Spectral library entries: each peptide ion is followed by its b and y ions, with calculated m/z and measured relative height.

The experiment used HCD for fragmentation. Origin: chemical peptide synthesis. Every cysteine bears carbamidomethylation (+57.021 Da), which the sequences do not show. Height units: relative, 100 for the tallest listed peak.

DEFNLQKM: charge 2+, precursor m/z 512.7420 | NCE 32
150.058 30 "y1";
245.077 100 "b2";
278.153 80 "y2";
390.707 4 "y6²⁺";
392.145 11 "b3";
406.212 18 "y3";
506.188 16 "b4";
519.296 28 "y4";
619.272 18 "b5";
633.339 46 "y5";
780.407 68 "y6"

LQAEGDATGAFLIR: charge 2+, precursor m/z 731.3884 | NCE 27
175.119 6 "y1";
242.150 58 "b2";
288.203 4 "y2";
313.187 19 "b3";
401.287 5 "y3";
442.230 7 "b4";
499.251 1 "b5";
548.355 6 "y4";
610.817 5 "y12²⁺";
614.278 4 "b6";
619.393 3 "y5";
674.846 6 "y13²⁺";
676.414 20 "y6";
777.462 21 "y7";
848.499 20 "y8";
914.421 1 "b10";
963.526 10 "y9";
1020.547 47 "y10";
1149.590 32 "y11";
1220.627 100 "y12"

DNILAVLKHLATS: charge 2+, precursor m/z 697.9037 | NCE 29
106.050 2 "y1";
207.098 12 "y2";
230.077 100 "b2";
278.135 3 "y3";
343.161 96 "b3";
391.219 3 "y4";
434.766 2 "y8²⁺";
456.245 29 "b4";
470.285 5 "y9²⁺";
502.798 12 "b9²⁺";
526.827 18 "y10²⁺";
527.282 24 "b5";
528.278 22 "y5";
559.340 22 "b10²⁺";
583.369 12 "y11²⁺";
594.859 29 "b11²⁺";
626.351 16 "b6";
640.390 6 "y12²⁺";
645.382 16 "b12²⁺";
656.373 23 "y6";
739.435 5 "b7";
769.457 30 "y7";
868.525 34 "y8";
939.562 57 "y9";
1004.589 2 "b9";
1052.646 35 "y10";
1117.673 5 "b10";
1165.730 2 "y11";
1188.710 5 "b11"

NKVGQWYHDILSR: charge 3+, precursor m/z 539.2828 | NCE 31
175.119 7 "y1";
262.151 3 "y2";
342.214 9 "b3";
357.190 2 "b6²⁺";
370.706 12 "y6²⁺";
375.235 4 "y3";
452.238 5 "y7²⁺";
488.319 8 "y4";
545.277 13 "y8²⁺";
603.346 20 "y5";
637.817 100 "y10²⁺";
687.352 30 "y11²⁺";
713.373 5 "b6";
740.405 23 "y6";
751.399 16 "y12²⁺";
876.436 5 "b7";
903.468 11 "y7";
1089.548 7 "y8"

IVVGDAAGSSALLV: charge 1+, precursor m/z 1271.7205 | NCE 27
213.160 9 "b2";
231.170 4 "y2";
312.228 6 "b3";
369.250 4 "b4";
484.277 10 "b5";
555.314 38 "b6";
626.351 66 "b7";
683.372 38 "b8";
717.414 10 "y8";
770.404 42 "b9";
857.436 24 "b10";
928.473 95 "b11";
960.500 5 "y11";
1041.557 100 "b12";
1059.568 5 "y12";
1154.642 33 "b13"

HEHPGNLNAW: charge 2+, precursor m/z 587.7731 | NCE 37
205.097 69 "y1";
267.109 52 "b2";
276.134 28 "y2";
279.625 17 "b5²⁺";
336.646 100 "b6²⁺";
393.188 38 "b7²⁺";
404.168 57 "b3";
450.210 41 "b8²⁺";
485.728 7 "b9²⁺";
558.242 10 "b5";
672.285 48 "b6";
771.378 3 "y7";
785.369 19 "b7";
899.412 21 "b8";
970.449 7 "b9"

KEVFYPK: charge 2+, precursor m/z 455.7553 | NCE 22
147.113 19 "y1";
244.166 95 "y2";
258.145 7 "b2";
357.213 9 "b3";
407.229 17 "y3";
504.282 10 "b4";
554.297 16 "y4";
653.366 53 "y5";
667.345 67 "b5";
764.398 19 "b6";
782.408 100 "y6"

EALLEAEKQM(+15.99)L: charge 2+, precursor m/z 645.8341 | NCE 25
132.102 9 "y1";
201.087 33 "b2";
279.137 8 "y2";
314.171 61 "b3";
407.196 8 "y3";
427.255 18 "b4";
489.252 8 "y8²⁺";
535.291 18 "y4";
545.794 17 "y9²⁺";
556.298 14 "b5";
580.287 20 "b10²⁺";
627.335 14 "b6";
664.333 24 "y5";
735.371 70 "y6";
756.377 5 "b7";
864.413 100 "y7";
977.497 50 "y8";
1012.531 12 "b9";
1090.581 15 "y9";
1159.566 5 "b10"

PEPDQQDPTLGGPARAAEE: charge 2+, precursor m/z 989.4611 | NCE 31
148.060 3 "y1";
227.103 31 "b2";
277.103 1 "y2";
439.182 10 "b4";
575.278 5 "y5";
584.801 2 "y12²⁺";
646.315 1 "y6";
695.299 9 "b6";
743.368 10 "y7";
770.374 2 "y15²⁺";
780.376 2 "b15²⁺";
800.390 15 "y8";
810.326 25 "b7";
851.413 3 "b17²⁺";
857.411 40 "y9";
876.413 56 "y17²⁺";
915.935 3 "b18²⁺";
970.495 10 "y10";
1071.543 5 "y11";
1121.511 2 "b10";
1168.596 100 "y12";
1178.532 2 "b11";
1283.623 19 "y13";
1411.681 9 "y14";
1539.740 5 "y15";
1654.767 2 "y16";
1751.819 6 "y17"

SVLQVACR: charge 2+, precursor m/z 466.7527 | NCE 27
175.119 17 "y1";
187.108 66 "b2";
300.192 12 "b3";
317.160 7 "y5²⁺";
335.150 9 "y2";
373.703 28 "y6²⁺";
406.187 52 "y3";
428.250 5 "b4";
505.255 98 "y4";
527.319 3 "b5";
633.314 90 "y5";
746.398 100 "y6";
758.387 2 "b7"

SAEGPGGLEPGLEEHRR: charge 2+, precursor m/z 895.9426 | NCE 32
159.076 6 "b2";
175.119 28 "y1";
345.140 3 "b4";
468.279 15 "y3";
497.265 43 "y8²⁺";
556.236 6 "b7";
561.786 4 "y9²⁺";
597.322 12 "y4";
618.328 3 "y10²⁺";
646.839 4 "y11²⁺";
669.320 7 "b8";
723.876 15 "y13²⁺";
752.387 100 "y14²⁺";
798.363 17 "b9";
808.887 3 "b16²⁺";
816.908 11 "y15²⁺";
852.427 5 "y16²⁺";
895.416 24 "b10";
993.522 45 "y8";
1122.565 5 "y9";
1194.564 3 "b13";
1292.671 2 "y11";
1323.606 3 "b14";
1446.745 2 "y13";
1616.766 9 "b16"

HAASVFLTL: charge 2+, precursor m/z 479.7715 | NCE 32
132.102 24 "y1";
209.103 27 "b2";
233.150 64 "y2";
280.140 11 "b3";
307.158 2 "b6²⁺";
346.234 1 "y3";
367.172 11 "b4";
414.224 6 "b8²⁺";
466.241 43 "b5";
613.309 100 "b6";
726.393 25 "b7";
827.441 2 "b8"

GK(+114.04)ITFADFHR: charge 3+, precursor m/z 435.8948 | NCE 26
175.119 13 "y1";
230.127 42 "y3²⁺";
287.640 11 "y4²⁺";
300.167 27 "b2";
312.178 23 "y2";
323.159 29 "y5²⁺";
396.693 33 "y6²⁺";
413.251 16 "b3";
424.219 4 "b7²⁺";
447.217 67 "y7²⁺";
459.246 44 "y3";
503.759 100 "y8²⁺";
514.298 16 "b4";
574.273 73 "y4";
624.828 8 "y9²⁺";
645.310 71 "y5";
661.367 19 "b5";
792.379 70 "y6";
847.431 7 "b7";
893.426 31 "y7"